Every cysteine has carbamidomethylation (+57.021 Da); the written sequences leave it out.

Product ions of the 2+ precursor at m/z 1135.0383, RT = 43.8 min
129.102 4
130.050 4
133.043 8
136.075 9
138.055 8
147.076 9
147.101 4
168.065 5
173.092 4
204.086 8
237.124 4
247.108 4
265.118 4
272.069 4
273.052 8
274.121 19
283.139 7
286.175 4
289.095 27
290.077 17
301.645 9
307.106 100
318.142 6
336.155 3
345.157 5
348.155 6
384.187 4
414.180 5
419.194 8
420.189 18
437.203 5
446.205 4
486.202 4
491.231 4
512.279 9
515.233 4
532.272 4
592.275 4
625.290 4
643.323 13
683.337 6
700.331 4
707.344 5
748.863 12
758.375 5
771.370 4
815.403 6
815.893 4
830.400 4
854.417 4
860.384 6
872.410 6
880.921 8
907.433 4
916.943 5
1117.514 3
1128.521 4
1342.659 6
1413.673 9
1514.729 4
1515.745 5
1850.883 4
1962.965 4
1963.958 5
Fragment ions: y1 147.076, y2 307.106, y3 420.189, y4 491.231, y5 592.275, b4 414.180, b5 515.233, b6 643.323, b10 1128.521, b12 1342.659, b13 1413.673, b13²⁺ 707.344, b14 1514.729, b18 1962.965, y1-NH3 130.050, y2-H2O 289.095, y2-NH3 290.077, b14-H2O²⁺ 748.863, b15-H2O²⁺ 830.400, b16-H2O²⁺ 880.921, b17-NH3²⁺ 916.943, int AT 173.092, int TY-CO 237.124, int TY-H2O 247.108, int TY 265.118, int LC 274.121, int PGQ 283.139, int TLA 286.175, int ATY-H2O 318.142, int ATY 336.155, int AIC 345.157, int PGQT 384.187, int ATYT 437.203, int TAIC 446.205, int PLCD 486.202, int PGQTK 512.279, int PLCDTL 700.331, imm(C(cam)) 133.043, imm(Y) 136.075, b14 13C 1515.745, b18 13C 1963.958
First choice: MPGQTKPLCDTLATYTAICQ (prob. 99%)
Elemental formula: C96H157N25O32S3
Theoretical neutral mass: 2268.0589 Da
Intensity explained: 75%
Bond coverage: 12 of 19
Protein's organism: Mus musculus
Precursor neutral mass: 2268.062 Da

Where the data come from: Species: Mus musculus. The peptides come from proteins digested with trypsin. Setup: Q Exactive HF, HCD.